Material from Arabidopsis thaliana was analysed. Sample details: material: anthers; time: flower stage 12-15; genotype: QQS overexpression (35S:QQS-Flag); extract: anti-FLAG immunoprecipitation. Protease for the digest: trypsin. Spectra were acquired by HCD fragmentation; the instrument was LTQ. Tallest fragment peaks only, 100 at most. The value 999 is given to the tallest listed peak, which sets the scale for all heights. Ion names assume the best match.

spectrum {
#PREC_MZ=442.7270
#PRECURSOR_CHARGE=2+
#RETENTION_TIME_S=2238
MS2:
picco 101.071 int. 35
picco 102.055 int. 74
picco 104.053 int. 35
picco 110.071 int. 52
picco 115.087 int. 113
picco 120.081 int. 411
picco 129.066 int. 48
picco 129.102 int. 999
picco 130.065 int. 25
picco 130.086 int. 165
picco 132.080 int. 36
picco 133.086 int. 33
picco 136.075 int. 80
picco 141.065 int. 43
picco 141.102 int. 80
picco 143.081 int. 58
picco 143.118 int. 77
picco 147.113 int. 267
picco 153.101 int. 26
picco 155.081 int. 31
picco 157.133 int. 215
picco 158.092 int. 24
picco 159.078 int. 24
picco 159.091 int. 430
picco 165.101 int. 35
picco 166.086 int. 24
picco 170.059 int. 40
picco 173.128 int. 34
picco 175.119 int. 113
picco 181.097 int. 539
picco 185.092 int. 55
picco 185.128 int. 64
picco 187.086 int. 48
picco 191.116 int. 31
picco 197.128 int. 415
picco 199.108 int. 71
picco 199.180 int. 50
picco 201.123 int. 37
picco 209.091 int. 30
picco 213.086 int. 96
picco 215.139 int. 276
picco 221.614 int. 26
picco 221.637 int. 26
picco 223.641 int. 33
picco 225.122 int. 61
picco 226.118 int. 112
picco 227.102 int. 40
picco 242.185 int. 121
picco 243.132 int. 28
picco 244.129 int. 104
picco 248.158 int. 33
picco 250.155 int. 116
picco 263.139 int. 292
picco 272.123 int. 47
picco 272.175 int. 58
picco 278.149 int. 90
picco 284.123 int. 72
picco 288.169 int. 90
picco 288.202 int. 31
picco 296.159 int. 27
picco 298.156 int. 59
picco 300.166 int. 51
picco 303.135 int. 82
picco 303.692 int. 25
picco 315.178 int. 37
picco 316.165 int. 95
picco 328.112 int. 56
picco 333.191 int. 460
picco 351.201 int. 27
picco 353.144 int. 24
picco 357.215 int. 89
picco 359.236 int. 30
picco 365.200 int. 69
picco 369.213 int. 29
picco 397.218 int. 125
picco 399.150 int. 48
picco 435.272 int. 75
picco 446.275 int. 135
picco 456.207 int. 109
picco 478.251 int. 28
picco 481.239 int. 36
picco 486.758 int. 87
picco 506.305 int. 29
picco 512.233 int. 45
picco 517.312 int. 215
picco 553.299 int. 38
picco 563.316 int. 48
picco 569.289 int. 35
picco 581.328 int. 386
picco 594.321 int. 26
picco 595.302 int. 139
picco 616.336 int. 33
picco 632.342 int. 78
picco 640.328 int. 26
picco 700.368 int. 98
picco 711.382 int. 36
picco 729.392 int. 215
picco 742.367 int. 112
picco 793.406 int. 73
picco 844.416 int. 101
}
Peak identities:
ion	m/z
y1 +R	175.119
y2 +L	288.202
y3 +F	435.272
y4 +C[Carbamidomethyl]	595.302
y4²⁺	298.156
y5 +F	742.367
b2 +AA	143.081
y1-NH3	158.092
a2	115.087
Imm-F	120.081
Interpretation: AAFC[Carbamidomethyl]FLR (prob. 0.65)
Precursor neutral mass: 883.439 Da